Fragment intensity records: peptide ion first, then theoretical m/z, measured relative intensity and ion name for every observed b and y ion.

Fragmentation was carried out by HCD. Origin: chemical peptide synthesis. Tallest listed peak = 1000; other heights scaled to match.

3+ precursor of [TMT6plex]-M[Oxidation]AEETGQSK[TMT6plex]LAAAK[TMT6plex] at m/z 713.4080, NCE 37
- 376.276 [333] [y1]
- 447.313 [333] [y2]
- 518.350 [333] [y3]
- 573.884 [333] [y7^2]
- 589.387 [556] [y4]
- 666.424 [444] [y9^2]
- 702.471 [444] [y5]
- 716.948 [333] [y10^2]
- 718.876 [222] [b9^2]
- 775.418 [111] [b10^2]
- 781.469 [333] [y11^2]
- 845.991 [333] [y12^2]
- 881.509 [1000] [y13^2]
- 1762.941 [111] [b13]

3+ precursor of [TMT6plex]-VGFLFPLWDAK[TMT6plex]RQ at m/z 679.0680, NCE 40
- 147.076 [40] [y1]
- 303.178 [60] [y2]
- 329.239 [340] [b1]
- 330.721 [20] [y3^2]
- 366.240 [900] [y4^2]
- 386.260 [310] [b2]
- 423.753 [60] [y5^2]
- 516.793 [60] [y6^2]
- 533.328 [860] [b3]
- 573.335 [50] [y7^2]
- 621.861 [360] [y8^2]
- 646.413 [1000] [b4]
- 660.435 [20] [y3]
- 695.396 [120] [y9^2]
- 731.473 [220] [y4]
- 751.938 [30] [y10^2]
- 793.481 [670] [b5]
- 825.472 [40] [y11^2]
- 846.500 [110] [y5]
- 853.983 [140] [y12^2]
- 890.534 [20] [b6]
- 1003.618 [80] [b7]
- 1032.579 [100] [y6]
- 1145.663 [60] [y7]
- 1242.716 [320] [y8]
- 1304.724 [50] [b9]
- 1389.784 [100] [y9]
- 1502.868 [30] [y10]
- 1706.958 [10] [y12]

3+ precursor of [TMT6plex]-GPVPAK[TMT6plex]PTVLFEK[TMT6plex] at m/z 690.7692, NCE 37
- 287.192 [310] [b1]
- 376.276 [360] [y1]
- 384.244 [60] [b2]
- 483.313 [570] [b3]
- 504.834 [1000] [b6^2]
- 505.318 [520] [y2]
- 531.823 [10] [y7^2]
- 553.360 [30] [b7^2]
- 580.366 [10] [b4]
- 603.884 [290] [b8^2]
- 651.403 [130] [b5]
- 652.387 [450] [y3]
- 653.418 [420] [b9^2]
- 709.960 [340] [b10^2]
- 710.452 [330] [y8^2]
- 745.971 [40] [y9^2]
- 765.471 [420] [y4]
- 783.495 [130] [b11^2]
- 794.497 [880] [y10^2]
- 844.032 [30] [y11^2]
- 848.016 [170] [b12^2]
- 864.539 [140] [y5]
- 892.558 [150] [y12^2]
- 965.587 [80] [y6]
- 1008.661 [80] [b6]
- 1062.640 [730] [y7]
- 1305.829 [20] [b9]
- 1418.914 [20] [b10]
- 1419.898 [20] [y8]
- 1490.935 [20] [y9]
- 1587.987 [60] [y10]
- 1687.056 [10] [y11]

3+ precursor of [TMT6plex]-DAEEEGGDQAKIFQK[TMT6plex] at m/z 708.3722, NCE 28
- 345.197 [60] [b1]
- 376.276 [400] [y1]
- 382.747 [20] [y4^2]
- 446.795 [180] [y5^2]
- 482.313 [110] [y6^2]
- 504.334 [330] [y2]
- 545.277 [130] [b3]
- 546.342 [180] [y7^2]
- 632.367 [30] [y9^2]
- 651.403 [1000] [y3]
- 660.877 [70] [y10^2]
- 674.319 [190] [b4]
- 725.399 [50] [y11^2]
- 736.857 [630] [b12^2]
- 764.487 [630] [y4]
- 803.362 [130] [b5]
- 810.391 [150] [b13^2]
- 860.383 [40] [b6]
- 874.420 [30] [b14^2]
- 889.960 [30] [y14^2]
- 892.582 [110] [y5]
- 917.405 [70] [b7]
- 963.619 [30] [y6]
- 1032.432 [220] [b8]
- 1160.490 [110] [b9]
- 1231.528 [250] [b10]

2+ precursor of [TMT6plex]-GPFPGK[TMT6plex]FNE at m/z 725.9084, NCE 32
- 287.192 [600] [b1]
- 384.244 [70] [b2]
- 460.756 [210] [y6^2]
- 521.826 [410] [b6^2]
- 531.313 [730] [b3]
- 582.816 [80] [y8^2]
- 595.360 [340] [b7^2]
- 652.382 [600] [b8^2]
- 685.387 [50] [b5]
- 766.430 [90] [y4]
- 823.451 [100] [y5]
- 920.504 [1000] [y6]
- 1067.572 [80] [y7]
- 1164.625 [340] [y8]